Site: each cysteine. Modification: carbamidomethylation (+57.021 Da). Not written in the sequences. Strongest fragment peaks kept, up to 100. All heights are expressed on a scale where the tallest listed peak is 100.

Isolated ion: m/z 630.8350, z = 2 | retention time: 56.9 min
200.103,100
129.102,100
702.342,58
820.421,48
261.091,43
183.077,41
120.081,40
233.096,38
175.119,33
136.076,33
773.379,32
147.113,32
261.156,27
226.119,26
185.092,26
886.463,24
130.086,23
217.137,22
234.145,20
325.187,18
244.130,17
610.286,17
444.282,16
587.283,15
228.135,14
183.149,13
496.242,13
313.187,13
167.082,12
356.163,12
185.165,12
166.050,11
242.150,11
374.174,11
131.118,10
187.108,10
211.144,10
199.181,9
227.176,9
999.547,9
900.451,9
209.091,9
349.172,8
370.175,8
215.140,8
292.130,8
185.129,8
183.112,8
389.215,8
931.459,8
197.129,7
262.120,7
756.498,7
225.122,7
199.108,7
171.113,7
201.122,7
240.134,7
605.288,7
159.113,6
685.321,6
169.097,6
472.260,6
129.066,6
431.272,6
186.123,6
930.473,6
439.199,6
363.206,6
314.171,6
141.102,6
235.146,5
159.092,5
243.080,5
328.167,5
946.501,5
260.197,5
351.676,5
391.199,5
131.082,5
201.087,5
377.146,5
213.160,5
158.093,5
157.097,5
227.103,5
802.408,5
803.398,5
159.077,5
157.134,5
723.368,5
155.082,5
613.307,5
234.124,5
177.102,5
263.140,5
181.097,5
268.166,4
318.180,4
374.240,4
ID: AQLQPLNFDSK (high)
Mods: none; Elemental formula: C56H89N15O18; Precursor mass error: +3.5 ppm; Explained intensity: 37%; Measured neutral mass: 1259.655 Da; Residues whose order the peaks leave open: A1-Q2
Interpreted peaks:
120.081,Imm-F
129.102,y1-H2O
130.086,y1-NH3
147.113,y1
183.077,b2-NH3
200.103,b2
234.145,y2
313.187,b3
325.187,int. PLN
349.172,y3
377.146,int. NFD
496.242,y4
587.283,int. PLNFD
610.286,y5
723.368,y6
802.408,y7-H2O
803.398,y7-NH3
820.421,y7
930.473,y8-H2O
931.459,y8-NH3

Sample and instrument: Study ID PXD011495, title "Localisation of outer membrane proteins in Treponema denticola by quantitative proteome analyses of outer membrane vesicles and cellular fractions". The sample material stems from Treponema denticola ATCC 35405. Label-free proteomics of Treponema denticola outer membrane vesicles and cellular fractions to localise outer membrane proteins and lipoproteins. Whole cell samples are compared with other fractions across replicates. Sample conditions: strain: ATCC 35405. For digestion, trypsin was used. How were the spectra acquired? On Q Exactive, using HCD.